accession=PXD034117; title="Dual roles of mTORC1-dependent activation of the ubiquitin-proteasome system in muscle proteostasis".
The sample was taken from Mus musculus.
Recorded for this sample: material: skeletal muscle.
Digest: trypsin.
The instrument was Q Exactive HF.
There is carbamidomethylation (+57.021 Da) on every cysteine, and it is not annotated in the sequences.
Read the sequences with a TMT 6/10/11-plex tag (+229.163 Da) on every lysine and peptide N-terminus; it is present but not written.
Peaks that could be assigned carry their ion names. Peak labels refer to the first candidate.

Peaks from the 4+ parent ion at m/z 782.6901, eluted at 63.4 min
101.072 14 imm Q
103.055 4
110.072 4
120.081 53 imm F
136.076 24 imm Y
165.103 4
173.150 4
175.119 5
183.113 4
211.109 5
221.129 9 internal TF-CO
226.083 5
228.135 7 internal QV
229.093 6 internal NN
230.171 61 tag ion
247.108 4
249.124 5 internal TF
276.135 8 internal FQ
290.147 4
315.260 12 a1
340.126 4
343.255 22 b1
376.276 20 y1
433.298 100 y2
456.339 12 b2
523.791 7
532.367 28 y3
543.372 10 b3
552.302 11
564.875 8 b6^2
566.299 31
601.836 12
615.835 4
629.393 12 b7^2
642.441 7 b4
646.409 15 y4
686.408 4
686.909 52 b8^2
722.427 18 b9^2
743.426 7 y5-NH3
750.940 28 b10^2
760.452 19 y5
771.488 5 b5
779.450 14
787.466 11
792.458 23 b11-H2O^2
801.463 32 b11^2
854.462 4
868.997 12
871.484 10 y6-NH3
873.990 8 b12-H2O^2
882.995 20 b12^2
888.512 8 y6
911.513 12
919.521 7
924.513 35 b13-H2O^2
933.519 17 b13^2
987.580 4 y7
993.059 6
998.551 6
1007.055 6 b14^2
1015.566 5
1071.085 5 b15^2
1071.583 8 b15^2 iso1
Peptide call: ILSVEKEDAGTYTFQVQNNVGK
Estimated probability: 99%
Modifications: only the fixed ones; Formula: C131[13C]12H230N31[15N]3O43; Theoretical neutral mass: 3126.7170 Da; Error: +4.6 ppm; Share of listed intensity explained: 79%; Bond coverage: 21 of 21; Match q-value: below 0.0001; Protein's organism: Mus musculus; Observed mass: 3126.731 Da